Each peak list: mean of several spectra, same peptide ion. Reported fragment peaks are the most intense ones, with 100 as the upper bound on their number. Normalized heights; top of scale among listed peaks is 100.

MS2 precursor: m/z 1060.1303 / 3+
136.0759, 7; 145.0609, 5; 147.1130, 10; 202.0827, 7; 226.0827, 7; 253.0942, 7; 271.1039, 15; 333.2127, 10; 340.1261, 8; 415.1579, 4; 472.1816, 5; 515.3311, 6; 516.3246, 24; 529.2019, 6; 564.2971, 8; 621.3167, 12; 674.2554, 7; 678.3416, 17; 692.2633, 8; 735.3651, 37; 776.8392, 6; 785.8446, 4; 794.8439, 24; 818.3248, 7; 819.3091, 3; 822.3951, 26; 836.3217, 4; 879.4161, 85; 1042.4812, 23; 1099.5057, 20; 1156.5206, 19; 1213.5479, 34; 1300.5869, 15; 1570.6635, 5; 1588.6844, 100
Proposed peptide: SGGGYGSGGGKHSSGGGSRGGSSSGGGYGSGGGGSSSVK, 0.90
Mods: none; Chemical formula: C123H192N46O54; Matched intensity: 80%; Bonds covered: 16 of 38; Taxon: Homo sapiens; Order taken from the database: S1-G2, G4-R19, G20-S23, G34-S36, S37-V38
Identified fragments: 136.0759 is imm Y, 145.0609 is b2, 147.1130 is y1, 202.0827 is b3, 333.2127 is y3, 564.2971 is y6, 621.3167 is y7, 678.3416 is y8, 735.3651 is y9, 785.8446 is y20-H2O^2, 794.8439 is y20^2, 822.3951 is y10, 879.4161 is y11, 1042.4812 is y12, 1099.5057 is y13, 1156.5206 is y14, 1213.5479 is y15, 1300.5869 is y16, 1570.6635 is y20-H2O, 1588.6844 is y20

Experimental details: Organism: Homo sapiens. Fragmented using HCD.